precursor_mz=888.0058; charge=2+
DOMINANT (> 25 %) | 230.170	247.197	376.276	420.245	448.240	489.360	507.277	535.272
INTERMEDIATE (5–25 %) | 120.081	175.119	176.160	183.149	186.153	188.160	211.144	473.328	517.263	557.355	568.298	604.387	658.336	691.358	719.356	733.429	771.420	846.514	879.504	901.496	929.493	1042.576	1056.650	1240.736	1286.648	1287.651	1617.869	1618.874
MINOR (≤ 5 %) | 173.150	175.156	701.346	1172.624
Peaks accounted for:
489.36  y2
230.17  cleaved tag
448.24  b1
376.28  y1
507.28  a2
535.27  b2
420.25  a1
719.36  b4
604.39  y3
1287.65  b9 isotope
733.43  y4
929.49  b6
1286.65  b9
691.36  a4
901.50  a6
1056.65  y7
1240.74  y9
846.51  y5
211.14  PL internal
1042.58  b7
183.15  PL-CO internal
568.30  PLIED internal
517.26  b2-H2O
701.35  b4-H2O
ID: [+229.1629]-W[+31.9898]SPSPLIEDLK[+229.1629]
Match probability: 90%
Competing matches: nothing close
Theoretical neutral mass: 1773.9918 Da
Matched intensity: 81%
Residues the ladder does not order: P3-S4, P5-L6

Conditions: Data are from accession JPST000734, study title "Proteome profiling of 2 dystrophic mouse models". Sample source (organism): Mus musculus. Sample conditions: strain: C57BL/6 background; material: tibialis anterior muscle; health: mixed: healthy and Duchenne muscular dystrophy models; time: 16 weeks of age; multiplexed genotypes: wild type, mdx, mdx52 (3 mice each); fraction: IEF fraction 48. Proteolysis was carried out with trypsin. Fragmentation was carried out by HCD, with Q Exactive as the instrument.